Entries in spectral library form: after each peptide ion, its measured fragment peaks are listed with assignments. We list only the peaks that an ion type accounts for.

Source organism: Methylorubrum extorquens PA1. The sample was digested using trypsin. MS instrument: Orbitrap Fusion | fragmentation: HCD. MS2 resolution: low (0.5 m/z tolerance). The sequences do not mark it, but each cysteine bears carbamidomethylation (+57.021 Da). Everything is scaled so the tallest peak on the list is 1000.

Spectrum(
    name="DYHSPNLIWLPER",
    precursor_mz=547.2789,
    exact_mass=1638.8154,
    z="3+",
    mz_values=np.array([159.1, 175.1, 201.2, 350.8, 384.2, 401.2, 402.3, 414.2, 415.9, 503.2, 514.3, 569.6, 700.5, 701.5, 714.2, 813.6, 827.5, 828.5, 940.6]),
    intensity_values=np.array([168, 229, 80, 49, 59, 453, 61, 132, 96, 152, 187, 54, 1000, 218, 167, 52, 359, 101, 152]),
    ion=["imm. W", "y1", "y3++", "y5++", "y3-NH3", "y3", "y3 iso1", "b7++", "b3", "b4", "y4", "y9++", "y5", "y5 iso1", "b6", "y6", "b7", "b7 iso1", "b8"]
)
P(correct): 99%

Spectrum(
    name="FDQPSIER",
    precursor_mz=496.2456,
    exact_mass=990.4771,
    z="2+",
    mz_values=np.array([175.0, 235.1, 246.1, 263.1, 287.1, 301.1, 304.1, 356.2, 363.1, 374.2, 391.1, 504.3, 505.2, 584.3, 601.4, 602.3, 712.4, 713.3, 729.4, 730.4, 844.5]),
    intensity_values=np.array([91, 125, 20, 188, 25, 73, 108, 312, 49, 23, 75, 140, 17, 42, 1000, 246, 75, 20, 79, 32, 86]),
    ion=["y1", "a2", "b2-NH3", "b2", "y2-NH3", "y5++", "y2", "y6-H2O++", "a3", "b3-NH3", "b3", "y4", "y4 iso1", "y5-NH3", "y5", "y5 iso1", "y6-NH3", "y6-NH3 iso1", "y6", "y6 iso1", "y7"]
)
P(correct): 99%

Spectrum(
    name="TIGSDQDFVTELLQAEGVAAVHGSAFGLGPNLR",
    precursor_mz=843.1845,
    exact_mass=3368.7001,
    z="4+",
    mz_values=np.array([120.2, 187.1, 215.2, 499.2, 556.3, 597.3, 613.6, 698.7, 726.6, 734.2, 783.6, 810.1, 812.2, 846.5, 864.5, 867.5, 876.6, 912.0, 976.4, 1032.8, 1046.5, 1088.7, 1089.7, 1193.6, 1194.5, 1225.7, 1226.7]),
    intensity_values=np.array([156, 455, 209, 239, 323, 128, 420, 240, 110, 413, 131, 114, 871, 124, 110, 124, 972, 1000, 711, 399, 162, 384, 220, 341, 134, 278, 165]),
    ion=["imm. F", "a2", "b2", "y4", "y5", "b11++", "y12++", "y14++", "y7 or y22+++", "y15++", "y16++", "b15++", "y17++", "b8-H2O", "b8", "y18-H2O++", "y18++", "y19++", "y20++", "y21++", "b10-H2O", "y11", "y11 iso1", "b11", "b11 iso1", "y12", "y12 iso1"]
)
P(correct): 99%

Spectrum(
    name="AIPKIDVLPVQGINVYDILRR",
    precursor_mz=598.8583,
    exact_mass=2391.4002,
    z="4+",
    mz_values=np.array([157.1, 175.0, 185.0, 443.8, 515.1, 525.2, 557.4, 610.1, 638.5, 674.1, 709.4, 723.7, 737.3, 738.3, 771.9, 818.5, 828.7, 850.6, 935.6, 992.0]),
    intensity_values=np.array([304, 99, 71, 125, 551, 106, 106, 483, 73, 726, 60, 504, 409, 210, 1000, 68, 61, 60, 77, 135]),
    ion=["a2 or y1-H2O", "y1", "b2", "y11-H2O+++", "y13+++", "y8++", "y4", "y10++", "b6", "y11++", "a7", "y12++", "b7", "b7 iso1", "y13++", "y6-NH3", "y14++", "b8", "y16++", "y17++"]
)
P(correct): 98%

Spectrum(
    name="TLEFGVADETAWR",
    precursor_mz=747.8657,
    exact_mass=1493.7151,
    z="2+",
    mz_values=np.array([120.2, 159.2, 175.0, 187.1, 215.2, 344.2, 361.1, 474.3, 662.5, 738.9, 777.4, 848.4, 849.4, 947.6, 1004.6, 1005.6, 1063.5, 1151.6, 1152.6, 1280.7]),
    intensity_values=np.array([186, 183, 169, 943, 690, 233, 182, 229, 302, 206, 245, 1000, 194, 169, 594, 206, 268, 458, 312, 210]),
    ion=["imm. F", "imm. W", "y1", "a2", "b2", "b3 or y2-NH3", "y2", "y8++ or b4-NH3", "y5", "p-H2O++", "y6", "y7", "y7 iso1", "y8", "y9", "y9 iso1", "b10", "y10", "y10 iso1", "y11"]
)
P(correct): 99%